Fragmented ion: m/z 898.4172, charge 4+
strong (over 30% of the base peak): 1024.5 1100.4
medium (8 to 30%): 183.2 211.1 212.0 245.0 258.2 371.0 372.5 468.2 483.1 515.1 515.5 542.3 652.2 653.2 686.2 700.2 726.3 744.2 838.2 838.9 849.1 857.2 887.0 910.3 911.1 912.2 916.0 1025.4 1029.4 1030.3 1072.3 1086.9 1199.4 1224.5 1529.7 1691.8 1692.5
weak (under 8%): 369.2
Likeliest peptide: [Carbamidomethyl]-HQC[Carbamidomethyl]TC[Carbamidomethyl]IDGAVGC[Carbamidomethyl]IPLC[Carbamidomethyl]PQELSLPNLGC[Carbamidomethyl]PNPR
Match confidence: outside chance, 35%
Precursor neutral mass: 3589.640 Da
Assigned peaks: 369.2 -> y3-NH3, 372.5 -> b5(2+), 483.1 -> b3 or y4, 515.1 -> b8(2+), 700.2 -> y6, 744.2 -> b5, 857.2 -> b6, 910.3 -> y8-NH3, 1024.5 -> y9, 1025.4 -> y9 M+1, 1029.4 -> b8, 1030.3 -> b8 M+1, 1072.3 -> a9, 1100.4 -> b9, 1199.4 -> b10, 1224.5 -> y11, 1529.7 -> b13, 1691.8 -> y15

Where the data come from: The peptides result from digestion with trypsin. Spectra were acquired by HCD fragmentation. MS2 resolution: low (0.5 m/z tolerance).